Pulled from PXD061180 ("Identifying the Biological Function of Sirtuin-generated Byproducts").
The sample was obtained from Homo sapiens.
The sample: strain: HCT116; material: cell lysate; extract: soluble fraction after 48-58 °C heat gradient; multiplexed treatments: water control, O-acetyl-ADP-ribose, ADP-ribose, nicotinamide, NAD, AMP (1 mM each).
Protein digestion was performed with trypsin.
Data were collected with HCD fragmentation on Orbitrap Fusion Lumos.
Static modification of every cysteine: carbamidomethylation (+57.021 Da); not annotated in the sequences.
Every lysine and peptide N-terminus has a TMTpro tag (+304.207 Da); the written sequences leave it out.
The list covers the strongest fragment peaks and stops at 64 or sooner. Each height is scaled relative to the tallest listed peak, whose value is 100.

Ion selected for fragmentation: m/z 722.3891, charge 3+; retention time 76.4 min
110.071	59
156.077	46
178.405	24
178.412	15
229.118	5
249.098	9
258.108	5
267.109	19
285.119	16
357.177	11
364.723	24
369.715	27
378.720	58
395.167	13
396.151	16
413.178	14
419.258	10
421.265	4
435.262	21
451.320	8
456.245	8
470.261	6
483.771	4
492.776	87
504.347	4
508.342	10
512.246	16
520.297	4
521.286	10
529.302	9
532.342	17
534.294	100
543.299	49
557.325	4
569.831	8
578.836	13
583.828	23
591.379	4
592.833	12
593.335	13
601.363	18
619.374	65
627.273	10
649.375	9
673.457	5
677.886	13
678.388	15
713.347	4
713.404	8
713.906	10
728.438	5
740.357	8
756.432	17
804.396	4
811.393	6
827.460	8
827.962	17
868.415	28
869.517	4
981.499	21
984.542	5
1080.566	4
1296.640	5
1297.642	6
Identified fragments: 110.071 (imm. H) | 156.077 (y1) | 229.118 (internal-LD) | 258.108 (internal-QE) | 267.109 (y2-H2O) | 285.119 (y2) | 357.177 (internal-VQE) | 369.715 (b4-H2O^2+) | 378.720 (b4^2+) | 395.167 (y3-H2O) | 396.151 (y3-NH3) | 413.178 (y3) | 419.258 (b1) | 435.262 (b5^2+) | 456.245 (internal-LDVQ) | 483.771 (b6-H2O^2+) | 492.776 (b6^2+) | 504.347 (a2) | 512.246 (y4) | 532.342 (b2) | 534.294 (b7-H2O^2+) | 543.299 (b7^2+) | 583.828 (b8-H2O^2+) | 591.379 (a3) | 592.833 (b8^2+) | 593.335 (b8^2+ M+1) | 601.363 (b3-H2O) | 619.374 (b3) | 627.273 (y5) | 649.375 (b9^2+) | 677.886 (b10^2+) | 678.388 (b10^2+ M+1) | 713.404 (b11^2+) | 713.906 (b11^2+ M+1) | 728.438 (a4) | 740.357 (y6) | 756.432 (b4) | 811.393 (y7) | 827.460 (b13^2+) | 868.415 (y8) | 869.517 (b5) | 981.499 (y9) | 984.542 (b6) | 1080.566 (y10) | 1296.640 (y12) | 1297.642 (y12 M+1)
Matches: {"NLSHLDTVLGALDVQEH": "99%"}
Mods: only the fixed ones | Theoretical neutral mass: 2164.1449 Da | Precursor error: +0.3 ppm | Species: Homo sapiens | Observed mass: 2164.145 Da | Cleavage: one end was not made by the enzyme | Order not fixed by the main ion series: none